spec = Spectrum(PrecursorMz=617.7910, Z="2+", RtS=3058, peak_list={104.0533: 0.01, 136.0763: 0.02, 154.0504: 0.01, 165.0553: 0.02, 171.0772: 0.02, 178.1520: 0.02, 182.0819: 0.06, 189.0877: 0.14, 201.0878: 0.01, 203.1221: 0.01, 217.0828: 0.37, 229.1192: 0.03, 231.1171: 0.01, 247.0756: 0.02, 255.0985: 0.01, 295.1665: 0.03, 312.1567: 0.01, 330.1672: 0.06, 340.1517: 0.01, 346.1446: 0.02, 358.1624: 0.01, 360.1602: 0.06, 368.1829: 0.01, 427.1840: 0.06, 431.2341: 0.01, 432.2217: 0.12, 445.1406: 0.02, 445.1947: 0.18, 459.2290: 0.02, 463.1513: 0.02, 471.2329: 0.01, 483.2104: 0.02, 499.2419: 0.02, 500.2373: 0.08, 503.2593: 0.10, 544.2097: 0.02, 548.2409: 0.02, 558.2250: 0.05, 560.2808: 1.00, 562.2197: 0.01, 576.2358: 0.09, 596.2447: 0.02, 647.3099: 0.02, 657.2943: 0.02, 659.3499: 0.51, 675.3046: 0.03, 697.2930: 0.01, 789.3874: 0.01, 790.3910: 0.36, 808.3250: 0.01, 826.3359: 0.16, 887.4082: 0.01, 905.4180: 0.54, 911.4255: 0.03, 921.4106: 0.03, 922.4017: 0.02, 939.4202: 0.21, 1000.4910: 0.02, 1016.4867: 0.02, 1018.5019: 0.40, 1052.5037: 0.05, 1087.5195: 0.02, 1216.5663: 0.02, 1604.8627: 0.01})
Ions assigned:
- y4, 432.2217
- y5, 503.2593
- y6, 560.2808
- y7, 659.3499
- y8, 790.3910
- y9, 905.4180
- y10, 1018.5019
- b2, 217.0828
- b3, 330.1672
- b4, 445.1947
- b5, 576.2358
- b6, 675.3046
- b10, 1016.4867
- y2-H2O, 201.0878
- y9-H2O, 887.4082
- y10-H2O, 1000.4910
- b3-H2O, 312.1567
- b4-H2O, 427.1840
- b5-H2O, 558.2250
- b6-H2O, 657.2943
- b10-NH3^2+, 500.2373
- a2, 189.0877
- a5, 548.2409
- a6, 647.3099
- internal MV-CO, 203.1221
- internal LD, 229.1192
- internal MV, 231.1171
- internal DM, 247.0756
- internal ELD-H2O, 340.1517
- internal DMV, 346.1446
- internal ELD, 358.1624
- internal LDM, 360.1602
- internal LDMV, 459.2290
- imm M, 104.0533
Ranked matches:
#1 SELDMVGAGREA | 0.99
Explained intensity: 83%; Cleavages seen: 8 of 11; Protein match: Negative elongation factor A (NELFA, Q9H3P2); Protein positions: 260-271; Order not shown by the fragments: S1-E2, G9-R10, E11-A12

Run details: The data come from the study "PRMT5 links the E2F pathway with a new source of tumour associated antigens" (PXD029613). The sample under study is from Homo sapiens. Experimental condition: strain: HCT116; material: colon cancer cells. Sample preparation did not include digestion with a protease. Acquired on Orbitrap Fusion Lumos.